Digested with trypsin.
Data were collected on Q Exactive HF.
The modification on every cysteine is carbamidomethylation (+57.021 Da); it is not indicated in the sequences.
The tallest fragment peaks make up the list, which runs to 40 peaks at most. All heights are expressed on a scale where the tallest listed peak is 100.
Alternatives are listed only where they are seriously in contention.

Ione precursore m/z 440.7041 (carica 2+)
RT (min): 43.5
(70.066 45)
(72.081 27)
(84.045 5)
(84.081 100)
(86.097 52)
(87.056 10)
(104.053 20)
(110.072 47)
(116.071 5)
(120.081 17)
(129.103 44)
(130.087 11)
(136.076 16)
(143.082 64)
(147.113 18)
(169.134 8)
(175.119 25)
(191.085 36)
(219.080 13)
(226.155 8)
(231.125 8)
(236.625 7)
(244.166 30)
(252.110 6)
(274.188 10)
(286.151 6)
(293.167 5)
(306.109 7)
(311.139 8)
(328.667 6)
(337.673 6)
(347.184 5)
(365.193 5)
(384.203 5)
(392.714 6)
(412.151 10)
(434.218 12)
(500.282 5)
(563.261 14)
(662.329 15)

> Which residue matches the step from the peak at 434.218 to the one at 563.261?
Between the peaks lies a gap of 129.043, matching glutamate (E), for which the residue mass is 129.043.

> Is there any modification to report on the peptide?
No, there is none to report.

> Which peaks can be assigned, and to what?
a2 (191.09) | imm. V (72.08) | y1 (175.12) | imm. M (104.05) | y5 (662.33) | y4 (563.26) | b2 (219.08) | y3 (434.22) | y2-17 (286.15) | imm. E-18 (84.05)

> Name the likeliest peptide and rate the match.
SMVEMQR 0.99

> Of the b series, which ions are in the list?
b2.

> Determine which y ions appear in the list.
y1, y3, y4 and y5.

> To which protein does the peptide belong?
Nucleoside triphosphate pyrophosphohydrolase (ypjD, W8UXN8), residues 3 to 9; it is shared, with other genes numbering 1.

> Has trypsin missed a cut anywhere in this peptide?
No, none.